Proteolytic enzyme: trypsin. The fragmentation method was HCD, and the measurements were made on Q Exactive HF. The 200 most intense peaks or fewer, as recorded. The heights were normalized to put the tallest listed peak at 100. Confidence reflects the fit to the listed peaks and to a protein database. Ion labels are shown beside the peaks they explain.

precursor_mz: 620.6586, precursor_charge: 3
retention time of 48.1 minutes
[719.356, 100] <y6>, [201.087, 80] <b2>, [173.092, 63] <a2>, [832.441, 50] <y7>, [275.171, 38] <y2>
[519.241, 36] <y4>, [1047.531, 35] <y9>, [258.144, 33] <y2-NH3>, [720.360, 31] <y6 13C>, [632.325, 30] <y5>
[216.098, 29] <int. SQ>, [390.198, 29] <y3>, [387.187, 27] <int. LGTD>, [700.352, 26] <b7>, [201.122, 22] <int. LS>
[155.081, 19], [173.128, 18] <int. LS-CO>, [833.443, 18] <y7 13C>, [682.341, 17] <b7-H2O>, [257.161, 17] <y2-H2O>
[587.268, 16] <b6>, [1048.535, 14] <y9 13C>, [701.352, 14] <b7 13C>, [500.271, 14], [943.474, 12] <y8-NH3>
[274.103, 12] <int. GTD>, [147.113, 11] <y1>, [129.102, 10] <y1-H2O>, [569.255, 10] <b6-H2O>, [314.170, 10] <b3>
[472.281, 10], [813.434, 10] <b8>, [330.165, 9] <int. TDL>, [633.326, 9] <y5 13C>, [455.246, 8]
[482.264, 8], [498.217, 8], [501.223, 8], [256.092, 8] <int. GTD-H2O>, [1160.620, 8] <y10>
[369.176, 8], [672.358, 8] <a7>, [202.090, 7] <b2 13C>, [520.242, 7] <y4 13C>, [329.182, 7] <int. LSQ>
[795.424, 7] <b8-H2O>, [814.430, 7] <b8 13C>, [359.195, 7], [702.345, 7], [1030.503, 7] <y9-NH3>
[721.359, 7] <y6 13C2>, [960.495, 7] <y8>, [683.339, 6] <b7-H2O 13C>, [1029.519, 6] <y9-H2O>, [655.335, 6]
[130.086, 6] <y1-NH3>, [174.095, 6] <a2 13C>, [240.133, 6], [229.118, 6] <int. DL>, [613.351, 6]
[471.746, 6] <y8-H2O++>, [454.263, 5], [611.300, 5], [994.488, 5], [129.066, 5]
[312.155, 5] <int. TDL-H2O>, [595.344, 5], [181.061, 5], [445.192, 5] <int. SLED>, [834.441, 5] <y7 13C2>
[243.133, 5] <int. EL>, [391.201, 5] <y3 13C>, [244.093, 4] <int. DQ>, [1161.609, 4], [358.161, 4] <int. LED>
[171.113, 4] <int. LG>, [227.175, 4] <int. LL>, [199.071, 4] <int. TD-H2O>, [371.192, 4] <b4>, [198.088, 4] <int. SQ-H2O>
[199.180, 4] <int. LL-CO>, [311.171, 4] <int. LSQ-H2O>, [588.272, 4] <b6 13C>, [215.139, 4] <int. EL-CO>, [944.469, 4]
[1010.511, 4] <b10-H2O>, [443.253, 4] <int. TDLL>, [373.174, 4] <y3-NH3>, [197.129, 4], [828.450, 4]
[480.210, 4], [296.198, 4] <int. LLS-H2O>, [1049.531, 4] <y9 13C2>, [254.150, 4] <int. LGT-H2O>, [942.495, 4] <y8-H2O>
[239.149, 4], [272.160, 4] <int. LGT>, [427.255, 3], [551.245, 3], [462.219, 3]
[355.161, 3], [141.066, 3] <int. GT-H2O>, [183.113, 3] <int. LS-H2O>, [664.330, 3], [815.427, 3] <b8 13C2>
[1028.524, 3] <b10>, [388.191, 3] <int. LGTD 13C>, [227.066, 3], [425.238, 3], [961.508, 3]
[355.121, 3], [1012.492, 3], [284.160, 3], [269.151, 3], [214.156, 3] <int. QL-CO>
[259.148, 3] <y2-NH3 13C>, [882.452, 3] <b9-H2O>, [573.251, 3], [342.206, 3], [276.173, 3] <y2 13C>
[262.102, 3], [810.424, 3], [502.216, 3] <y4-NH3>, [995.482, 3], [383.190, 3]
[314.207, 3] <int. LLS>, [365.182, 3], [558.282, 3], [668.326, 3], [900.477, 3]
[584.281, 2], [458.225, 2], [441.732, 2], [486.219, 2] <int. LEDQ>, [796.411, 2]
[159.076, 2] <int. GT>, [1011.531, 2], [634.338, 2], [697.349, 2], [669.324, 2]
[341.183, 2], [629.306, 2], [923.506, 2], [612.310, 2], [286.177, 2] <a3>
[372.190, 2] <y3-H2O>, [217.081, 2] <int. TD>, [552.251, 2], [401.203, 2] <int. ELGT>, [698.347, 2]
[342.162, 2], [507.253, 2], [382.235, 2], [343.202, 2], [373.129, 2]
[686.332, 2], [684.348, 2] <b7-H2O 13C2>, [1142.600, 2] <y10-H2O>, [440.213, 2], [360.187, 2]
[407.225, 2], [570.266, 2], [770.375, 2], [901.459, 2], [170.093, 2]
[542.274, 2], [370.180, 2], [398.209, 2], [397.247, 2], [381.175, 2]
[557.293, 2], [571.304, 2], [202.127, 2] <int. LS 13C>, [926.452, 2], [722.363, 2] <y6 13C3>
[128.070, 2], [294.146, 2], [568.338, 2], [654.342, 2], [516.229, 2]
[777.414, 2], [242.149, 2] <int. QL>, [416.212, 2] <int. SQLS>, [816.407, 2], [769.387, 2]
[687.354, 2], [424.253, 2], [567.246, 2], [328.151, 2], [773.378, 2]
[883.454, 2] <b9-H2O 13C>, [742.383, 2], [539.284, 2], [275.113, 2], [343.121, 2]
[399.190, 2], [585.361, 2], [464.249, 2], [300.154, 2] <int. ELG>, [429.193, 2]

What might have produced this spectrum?
#1 AELGTDLLSQLSLEDQK	firm